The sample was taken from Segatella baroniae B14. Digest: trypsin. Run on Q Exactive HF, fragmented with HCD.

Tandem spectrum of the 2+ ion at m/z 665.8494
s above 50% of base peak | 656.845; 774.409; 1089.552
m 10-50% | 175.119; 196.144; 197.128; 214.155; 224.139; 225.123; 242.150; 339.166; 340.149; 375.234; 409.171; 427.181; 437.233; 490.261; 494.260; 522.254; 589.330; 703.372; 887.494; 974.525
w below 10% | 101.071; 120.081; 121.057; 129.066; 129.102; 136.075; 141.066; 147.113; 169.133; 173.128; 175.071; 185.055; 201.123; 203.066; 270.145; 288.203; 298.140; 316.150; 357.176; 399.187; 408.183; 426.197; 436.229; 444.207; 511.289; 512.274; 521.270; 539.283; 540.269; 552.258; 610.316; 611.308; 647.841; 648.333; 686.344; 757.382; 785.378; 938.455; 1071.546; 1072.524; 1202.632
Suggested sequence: QLDSLANVDSLR
Est. probability: 0.99
Modifications: none
Molecular formula: C55H95N17O21
Error: -3.5 ppm
Share of listed intensity explained: 76%
Bond coverage: 11 of 11
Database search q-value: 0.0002
Source protein: Putative lipoprotein (PBR_1499, D8DTR5)
Stretches of unproven order: none
Annotated peaks: 101.071: a1+, 173.128: internal SL-CO, 175.071: internal DS-CO, 175.119: y1+, 185.055: internal DS-H2O, 201.123: internal SL, 203.066: internal DS, 214.155: a2+, 224.139: b2-H2O+, 225.123: b2-NH3+, 242.150: b2+, 288.203: y2+, 298.140: internal LDS-H2O, 316.150: internal LDS, 339.166: b3-H2O+, 340.149: b3-NH3+, 357.176: b3+, 375.234: y3+, 426.197: b4-H2O+, 427.181: b4-NH3+, 444.207: b4+, 490.261: y4+, 539.283: b5-H2O+, 540.269: b5-NH3+, 589.330: y5+, 610.316: b6-H2O+, 611.308: b6-NH3+, 656.845: parent-H2O++, 686.344: y6-NH3+, 703.372: y6+, 757.382: y7-NH3+, 774.409: y7+, 887.494: y8+, 938.455: b9-H2O+, 974.525: y9+, 1071.546: y10-H2O+, 1072.524: y10-NH3+, 1089.552: y10+, 1202.632: y11+